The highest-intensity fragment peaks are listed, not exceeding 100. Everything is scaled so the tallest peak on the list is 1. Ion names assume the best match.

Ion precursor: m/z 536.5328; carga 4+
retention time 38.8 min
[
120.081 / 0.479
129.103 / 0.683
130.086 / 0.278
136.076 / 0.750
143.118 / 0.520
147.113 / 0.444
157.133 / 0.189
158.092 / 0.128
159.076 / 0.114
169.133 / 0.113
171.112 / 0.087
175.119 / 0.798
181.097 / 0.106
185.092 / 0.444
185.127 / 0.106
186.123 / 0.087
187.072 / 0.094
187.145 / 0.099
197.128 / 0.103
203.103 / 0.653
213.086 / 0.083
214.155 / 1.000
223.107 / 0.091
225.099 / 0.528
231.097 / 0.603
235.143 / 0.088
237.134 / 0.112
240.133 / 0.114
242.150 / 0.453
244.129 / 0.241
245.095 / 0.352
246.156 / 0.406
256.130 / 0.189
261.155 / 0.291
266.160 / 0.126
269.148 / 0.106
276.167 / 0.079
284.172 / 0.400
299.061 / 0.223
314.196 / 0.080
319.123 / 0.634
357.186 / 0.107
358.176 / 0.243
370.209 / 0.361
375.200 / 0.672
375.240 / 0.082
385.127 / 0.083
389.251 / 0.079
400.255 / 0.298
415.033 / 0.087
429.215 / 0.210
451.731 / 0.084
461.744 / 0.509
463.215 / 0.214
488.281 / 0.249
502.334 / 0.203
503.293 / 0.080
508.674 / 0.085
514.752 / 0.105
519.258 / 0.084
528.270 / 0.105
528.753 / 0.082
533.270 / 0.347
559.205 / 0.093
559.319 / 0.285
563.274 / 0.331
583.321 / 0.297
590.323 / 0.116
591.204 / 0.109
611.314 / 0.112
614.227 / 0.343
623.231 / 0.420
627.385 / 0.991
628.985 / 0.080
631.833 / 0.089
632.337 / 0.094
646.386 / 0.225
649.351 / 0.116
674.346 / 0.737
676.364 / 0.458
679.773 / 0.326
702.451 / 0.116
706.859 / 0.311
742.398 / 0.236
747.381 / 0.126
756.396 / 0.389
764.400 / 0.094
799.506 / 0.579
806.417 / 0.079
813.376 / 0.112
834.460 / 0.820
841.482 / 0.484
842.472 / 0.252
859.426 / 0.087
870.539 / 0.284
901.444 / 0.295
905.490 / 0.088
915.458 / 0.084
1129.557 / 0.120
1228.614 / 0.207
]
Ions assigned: 147.113 is y1 +K; 284.172 is y2 +H; 649.351 is y11^2; 706.859 is y12^2 +D; 756.396 is y13^2 +V; 242.150 is b2 +(cam)-AL; 370.209 is b3 +Q; 533.270 is b4 +Y; 632.337 is b5 +V; 129.103 is y1-H2O; 130.086 is y1-NH3; 266.160 is y2-H2O; 583.321 is y10-H2O^2; 747.381 is y13-H2O^2; 214.155 is a2; 136.076 is immonium Y
Proposed peptide: (cam)-ALQYVVDNDRDSLTIVHK
Match confidence: 40%
Other contenders: another sequence or form, probability 60%
Observed mass: 2142.102 Da

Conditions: Proteolytic enzyme: trypsin. Fragmentation: HCD; instrument: Q Exactive Plus.